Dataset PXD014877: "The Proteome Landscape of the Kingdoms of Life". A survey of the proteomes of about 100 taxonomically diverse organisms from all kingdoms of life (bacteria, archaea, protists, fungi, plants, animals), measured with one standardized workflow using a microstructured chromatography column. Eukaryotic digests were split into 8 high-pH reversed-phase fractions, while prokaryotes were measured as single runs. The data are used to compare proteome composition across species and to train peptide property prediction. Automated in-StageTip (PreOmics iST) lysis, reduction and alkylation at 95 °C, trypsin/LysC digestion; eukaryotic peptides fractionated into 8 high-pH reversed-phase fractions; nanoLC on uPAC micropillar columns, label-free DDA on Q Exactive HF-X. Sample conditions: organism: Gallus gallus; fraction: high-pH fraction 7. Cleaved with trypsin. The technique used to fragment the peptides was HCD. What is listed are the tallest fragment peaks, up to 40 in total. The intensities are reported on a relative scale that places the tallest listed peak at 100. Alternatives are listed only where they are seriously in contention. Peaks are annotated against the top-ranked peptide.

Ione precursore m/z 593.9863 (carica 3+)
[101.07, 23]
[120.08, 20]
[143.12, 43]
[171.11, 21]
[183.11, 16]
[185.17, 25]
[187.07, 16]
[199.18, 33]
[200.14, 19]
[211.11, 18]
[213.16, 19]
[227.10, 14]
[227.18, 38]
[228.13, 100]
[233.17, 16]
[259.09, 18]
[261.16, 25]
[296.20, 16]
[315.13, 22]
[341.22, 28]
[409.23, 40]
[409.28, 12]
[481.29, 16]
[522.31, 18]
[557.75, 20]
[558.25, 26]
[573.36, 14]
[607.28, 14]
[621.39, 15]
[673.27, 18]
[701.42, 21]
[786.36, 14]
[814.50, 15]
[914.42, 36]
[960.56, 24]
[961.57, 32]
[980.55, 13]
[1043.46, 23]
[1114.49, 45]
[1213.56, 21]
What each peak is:
ion	m/z
int VA-CO	143.12
int VA	171.11
int IV-CO	185.17
int EG	187.07
int II-CO	199.18
a2	200.14
b2-NH3	211.11
int IV	213.16
int II	227.18
b2	228.13
y2	261.16
b3	341.22
y10++	557.75
y4	558.25
y11++	607.28
y5	673.27
y6	786.36
y8	914.42
y9	1043.46
y10	1114.49
y11	1213.56
Hits: {"LNIIIVAEGAIDC[Carbamidomethyl]HNK": "99%"}
Precursor neutral mass: 1778.937 Da